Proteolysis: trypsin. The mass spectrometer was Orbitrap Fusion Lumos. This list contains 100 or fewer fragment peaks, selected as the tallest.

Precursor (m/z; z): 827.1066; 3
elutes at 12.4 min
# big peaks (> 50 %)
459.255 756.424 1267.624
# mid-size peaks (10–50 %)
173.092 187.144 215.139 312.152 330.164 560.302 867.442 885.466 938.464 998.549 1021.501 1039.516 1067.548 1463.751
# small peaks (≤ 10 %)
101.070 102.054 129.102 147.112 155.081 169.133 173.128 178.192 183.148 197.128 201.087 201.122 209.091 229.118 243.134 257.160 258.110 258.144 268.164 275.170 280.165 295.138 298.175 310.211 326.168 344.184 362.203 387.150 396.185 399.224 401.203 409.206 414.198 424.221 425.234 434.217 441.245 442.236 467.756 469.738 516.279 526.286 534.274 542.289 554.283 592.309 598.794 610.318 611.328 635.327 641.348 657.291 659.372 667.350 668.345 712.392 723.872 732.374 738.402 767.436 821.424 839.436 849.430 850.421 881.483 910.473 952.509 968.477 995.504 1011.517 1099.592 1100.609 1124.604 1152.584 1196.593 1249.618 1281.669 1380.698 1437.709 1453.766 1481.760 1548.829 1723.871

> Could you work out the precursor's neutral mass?
Using (m/z − 1.00728) × 3, the mass is 2478.298 Da.

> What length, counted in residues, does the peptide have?
23 residues.

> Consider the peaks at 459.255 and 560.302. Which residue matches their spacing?
Observed difference: 101.047. Matching residue: threonine (T). Residue mass: 101.048.

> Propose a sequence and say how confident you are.
AEGENRPIATLDLTLEPVTPSQK
Certainty: 99%

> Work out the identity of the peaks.
147.112 is y1, 275.170 is y2, 362.203 is y3, 459.255 is y4, 560.302 is y5, 659.372 is y6, 756.424 is y7, 885.466 is y8, 998.549 is y9, 1099.592 is y10, 201.087 is b2, 258.110 is b3, 387.150 is b4, 657.291 is b6, 867.442 is b8, 434.217 is b8++, 938.464 is b9, 469.738 is b9++, 1039.516 is b10, 1152.584 is b11, 1267.624 is b12, 1380.698 is b13, 1481.760 is b14, 1723.871 is b16, 129.102 is y1-H2O, 257.160 is y2-H2O, 258.144 is y2-NH3, 441.245 is y4-H2O, 442.236 is y4-NH3, 542.289 is y5-H2O, 738.402 is y7-H2O, 712.392 is y13-NH3++, 849.430 is b8-H2O, 1021.501 is b10-H2O, 1249.618 is b12-H2O, 1463.751 is b14-H2O, 732.374 is b14-H2O++, 173.092 is a2, 839.436 is a8, 910.473 is a9, 1011.517 is a10, 1124.604 is a11, 1453.766 is a14, 821.424 is precursor-NH3+++, 169.133 is int(PV-CO), 173.128 is int(VT-CO), 187.144 is int(TL-CO), 197.128 is int(PV), 201.122 is int(VT), 215.139 is int(TL), 229.118 is int(LD), 243.134 is int(LE), 280.165 is int(PVT-H2O), 298.175 is int(PVT), 312.152 is int(TLD-H2O), 326.168 is int(EPV), 330.164 is int(TLD), 401.203 is int(ATLD), 414.198 is int(TPSQ), 610.318 is int(PVTPSQ), 101.070 is Q immonium, 102.054 is E immonium

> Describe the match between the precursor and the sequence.
Theoretical m/z = 827.1061, thus error = +0.6 ppm.

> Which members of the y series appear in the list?
y1, y2, y3, y4, y5, y6, y7, y8, y9 and y10.

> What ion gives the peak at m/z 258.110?
That peak, m/z 258.110, is b3: the first 3 residues (AEG), charge 1+.

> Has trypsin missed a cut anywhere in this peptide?
None.